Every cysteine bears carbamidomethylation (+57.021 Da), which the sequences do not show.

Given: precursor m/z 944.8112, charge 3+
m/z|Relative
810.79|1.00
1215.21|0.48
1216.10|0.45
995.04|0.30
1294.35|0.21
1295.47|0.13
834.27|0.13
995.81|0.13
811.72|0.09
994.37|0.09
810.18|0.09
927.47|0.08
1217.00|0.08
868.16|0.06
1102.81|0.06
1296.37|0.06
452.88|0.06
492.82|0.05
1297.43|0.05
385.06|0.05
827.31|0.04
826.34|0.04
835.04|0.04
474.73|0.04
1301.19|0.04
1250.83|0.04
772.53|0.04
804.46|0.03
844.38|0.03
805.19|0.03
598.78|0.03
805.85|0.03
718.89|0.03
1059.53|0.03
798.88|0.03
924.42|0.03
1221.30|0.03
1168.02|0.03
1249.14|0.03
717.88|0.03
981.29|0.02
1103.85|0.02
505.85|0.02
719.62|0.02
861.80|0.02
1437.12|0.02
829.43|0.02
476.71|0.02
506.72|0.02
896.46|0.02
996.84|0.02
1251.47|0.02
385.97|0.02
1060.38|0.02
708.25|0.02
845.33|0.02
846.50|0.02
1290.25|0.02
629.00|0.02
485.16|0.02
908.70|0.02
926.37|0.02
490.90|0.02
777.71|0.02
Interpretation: TETAPQSEPQAQAVAQPKPEVNSAPQK via the M+1 peak
Assignment confidence: 0.80
Other contenders: other - 0.20
Peak labels: y(23)³⁺ or b(16)-H2O²⁺ at 810.79; b(8)-H2O at 826.34; b(8)-NH3 at 827.31; y(24)³⁺ at 834.27; b(8) at 844.38; b(8) iso1 at 845.33; b(9)-NH3 at 924.42; y(19)²⁺ at 994.37; y(21)²⁺ at 1102.81; y(23)²⁺ at 1215.21; y(24)²⁺ at 1250.83; y(25)²⁺ at 1301.19

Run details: Digestion protease: trypsin. These are CID spectra. Fragment tolerance: 0.5 m/z.